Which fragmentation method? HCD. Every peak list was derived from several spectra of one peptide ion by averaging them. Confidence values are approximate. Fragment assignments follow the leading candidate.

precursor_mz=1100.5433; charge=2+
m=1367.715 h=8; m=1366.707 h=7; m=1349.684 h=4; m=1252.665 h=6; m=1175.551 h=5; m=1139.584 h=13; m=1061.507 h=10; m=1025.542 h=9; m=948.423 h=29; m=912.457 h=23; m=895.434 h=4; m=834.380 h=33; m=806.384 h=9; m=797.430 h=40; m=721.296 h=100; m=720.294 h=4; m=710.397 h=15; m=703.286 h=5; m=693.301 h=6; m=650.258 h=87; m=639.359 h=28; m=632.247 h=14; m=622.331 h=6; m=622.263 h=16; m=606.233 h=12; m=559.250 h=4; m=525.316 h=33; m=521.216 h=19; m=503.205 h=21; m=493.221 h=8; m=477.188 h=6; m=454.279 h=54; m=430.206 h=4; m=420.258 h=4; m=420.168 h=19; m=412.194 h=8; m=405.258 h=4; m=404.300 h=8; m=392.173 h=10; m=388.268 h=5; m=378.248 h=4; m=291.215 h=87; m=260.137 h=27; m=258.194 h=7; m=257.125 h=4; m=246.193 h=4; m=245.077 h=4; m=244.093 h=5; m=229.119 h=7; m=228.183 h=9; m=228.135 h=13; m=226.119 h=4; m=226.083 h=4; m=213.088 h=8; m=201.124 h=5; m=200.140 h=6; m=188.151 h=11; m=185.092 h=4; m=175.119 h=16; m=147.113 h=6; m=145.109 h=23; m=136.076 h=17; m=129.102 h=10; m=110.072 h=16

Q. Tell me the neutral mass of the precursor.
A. 2199.072 Da, where the mass equals 2 times (m/z − 1.00728).

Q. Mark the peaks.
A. 291.22 -> y1+; 454.28 -> y2+; 525.32 -> y3+; 639.36 -> y4+; 710.40 -> y5+; 797.43 -> y6+; 912.46 -> y7+; 1025.54 -> y8+; 1139.58 -> y9+; 1252.67 -> y10+; 1366.71 -> y11+; 260.14 -> b1+; 420.17 -> b2+; 521.22 -> b3+; 650.26 -> b4+; 721.30 -> b5+; 834.38 -> b6+; 948.42 -> b7+; 1061.51 -> b8+; 1175.55 -> b9+; 622.33 -> y4-NH3+; 895.43 -> y7-NH3+; 1349.68 -> y11-NH3+; 503.21 -> b3-H2O+; 632.25 -> b4-H2O+; 703.29 -> b5-H2O+; 392.17 -> a2+; 493.22 -> a3+; 622.26 -> a4+; 693.30 -> a5+; 806.38 -> a6+; 200.14 -> LN-CO internal; 201.12 -> ID-CO internal; 228.14 -> LN internal; 229.12 -> ID internal; 257.13 -> ANA internal; 136.08 -> imm Y; 145.11 -> tag ion; 1367.72 -> y11+ isotope

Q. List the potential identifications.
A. [iTRAQ4plex]-DC[Carbamidomethyl]TEALNLNIDSANAYK[iTRAQ4plex] (99%)

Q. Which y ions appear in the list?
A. y1, y2, y3, y4, y5, y6, y7, y8, y9, y10 and y11.

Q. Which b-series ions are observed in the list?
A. b1, b2, b3, b4, b5, b6, b7, b8 and b9.

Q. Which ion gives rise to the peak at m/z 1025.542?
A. The ion y8+ gives the peak at m/z 1025.542; it corresponds to the last 8 residues (IDSANAYK), charge 1+.